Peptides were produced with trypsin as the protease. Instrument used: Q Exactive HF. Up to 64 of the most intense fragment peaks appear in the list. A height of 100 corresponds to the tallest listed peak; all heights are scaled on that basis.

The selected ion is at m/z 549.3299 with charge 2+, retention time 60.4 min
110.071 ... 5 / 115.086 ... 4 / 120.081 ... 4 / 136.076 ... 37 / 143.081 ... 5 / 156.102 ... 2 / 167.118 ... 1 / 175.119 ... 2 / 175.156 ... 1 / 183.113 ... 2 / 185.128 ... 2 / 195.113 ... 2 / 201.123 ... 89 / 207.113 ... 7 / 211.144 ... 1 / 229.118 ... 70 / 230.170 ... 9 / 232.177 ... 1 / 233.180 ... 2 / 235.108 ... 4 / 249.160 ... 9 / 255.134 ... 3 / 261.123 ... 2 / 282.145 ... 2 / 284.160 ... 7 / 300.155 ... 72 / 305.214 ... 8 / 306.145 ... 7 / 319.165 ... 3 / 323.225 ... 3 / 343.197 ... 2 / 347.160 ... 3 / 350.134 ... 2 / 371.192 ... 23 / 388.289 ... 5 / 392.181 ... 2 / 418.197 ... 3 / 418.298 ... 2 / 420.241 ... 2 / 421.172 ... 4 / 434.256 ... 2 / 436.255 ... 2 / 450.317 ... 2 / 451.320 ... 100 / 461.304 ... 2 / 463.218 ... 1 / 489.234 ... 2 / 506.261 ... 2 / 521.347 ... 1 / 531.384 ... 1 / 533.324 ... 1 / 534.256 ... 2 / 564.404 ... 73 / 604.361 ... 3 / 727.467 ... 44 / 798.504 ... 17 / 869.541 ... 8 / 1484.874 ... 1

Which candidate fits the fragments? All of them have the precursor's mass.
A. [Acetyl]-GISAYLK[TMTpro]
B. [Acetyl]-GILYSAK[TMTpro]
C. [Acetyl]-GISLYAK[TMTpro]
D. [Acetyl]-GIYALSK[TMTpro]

A = [Acetyl]-GISAYLK[TMTpro]. Number of matched b and y ions: 7 for A, 1 for B, 3 for C and 1 for D.

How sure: 95%
Ion assignments: imm(Y) (136.076); int IS-H2O (183.113); a2 (185.128); b2-H2O (195.113); int IS (201.123); int AY-CO (207.113); int AY (235.108); b3-H2O (282.145); b3 (300.155); intact tag (305.214); a4 (343.197); b4 (371.192); y1 (451.320); a5 (506.261); b5 (534.256); y2 (564.404); y3 (727.467); y4 (798.504)